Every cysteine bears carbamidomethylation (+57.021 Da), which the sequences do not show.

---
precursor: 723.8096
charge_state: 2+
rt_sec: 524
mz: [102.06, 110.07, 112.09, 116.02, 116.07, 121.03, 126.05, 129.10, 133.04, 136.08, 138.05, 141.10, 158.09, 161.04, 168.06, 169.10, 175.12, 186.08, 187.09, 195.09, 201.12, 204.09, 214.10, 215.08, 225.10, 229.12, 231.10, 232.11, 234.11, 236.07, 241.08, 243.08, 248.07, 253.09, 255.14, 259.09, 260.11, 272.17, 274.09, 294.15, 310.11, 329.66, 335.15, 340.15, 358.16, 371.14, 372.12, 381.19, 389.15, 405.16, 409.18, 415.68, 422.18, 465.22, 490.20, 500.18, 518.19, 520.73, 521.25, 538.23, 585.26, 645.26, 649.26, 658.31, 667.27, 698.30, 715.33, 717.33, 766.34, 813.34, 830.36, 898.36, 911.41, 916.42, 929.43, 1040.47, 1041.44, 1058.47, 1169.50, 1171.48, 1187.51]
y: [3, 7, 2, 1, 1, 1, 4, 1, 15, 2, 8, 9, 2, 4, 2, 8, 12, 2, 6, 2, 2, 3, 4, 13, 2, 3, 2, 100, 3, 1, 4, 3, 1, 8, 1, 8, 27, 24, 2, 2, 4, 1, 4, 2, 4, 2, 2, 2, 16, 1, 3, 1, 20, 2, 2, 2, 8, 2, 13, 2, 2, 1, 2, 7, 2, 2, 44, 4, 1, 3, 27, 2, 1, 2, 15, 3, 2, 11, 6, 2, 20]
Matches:
#1 CVEEVDGHVSCR [0.99]
Mods: only the fixed ones
Formula: C56H91N19O22S2
Monoisotopic mass: 1445.6027 Da
Mass error: +1.3 ppm
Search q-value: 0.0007
Source protein: Endosialin (CD248, Q9HCU0)
Location: 246-257
Organism: Homo sapiens
Measured neutral mass: 1445.605 Da
Specificity: one end was not made by the enzyme
Residues the ladder does not order: C1-V2
Peak annotations: Imm-E at 102.06 | Imm-H at 110.07 | Imm-R-NH3 at 112.09 | a1+ at 133.04 | y1-NH3+ at 158.09 | y1+ at 175.12 | internal GH at 195.09 | internal VE-CO at 201.12 | internal VE at 229.12 | internal EE-CO at 231.10 | a2+ at 232.11 | internal EE-H2O at 241.08 | internal SC at 248.07 | internal EE at 259.09 | b2+ at 260.11 | internal GHV at 294.15 | internal DGH at 310.11 | y2+ at 335.15 | internal VEE-H2O at 340.15 | internal VEE at 358.16 | b3-H2O+ at 371.14 | internal GHVS at 381.19 | b3+ at 389.15 | y3-NH3+ at 405.16 | internal VDGH at 409.18 | y7++ at 415.68 | y3+ at 422.18 | y8++ at 465.22 | a4+ at 490.20 | b4-H2O+ at 500.18 | b4+ at 518.19 | y9-H2O++ at 520.73 | y4+ at 521.25 | y10-H2O++ at 585.26 | y5+ at 658.31 | y6-NH3+ at 698.30 | y6+ at 715.33 | y7+ at 830.36 | y8-H2O+ at 911.41 | y8+ at 929.43 | y9-H2O+ at 1040.47 | y9-NH3+ at 1041.44 | y9+ at 1058.47 | y10-H2O+ at 1169.50 | y10+ at 1187.51

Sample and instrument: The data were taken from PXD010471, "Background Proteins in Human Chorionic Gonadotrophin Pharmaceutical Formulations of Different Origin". The origin of the sample is Homo sapiens. The study surveys proteins other than human chorionic gonadotrophin in commercial hCG pharmaceutical formulations. Several batches of urine-derived products and one recombinant product were digested and analysed by shotgun proteomics to identify contaminating urinary proteins. The proteins underwent trypsin digestion. Precursors were fragmented using HCD; instrument: Q Exactive.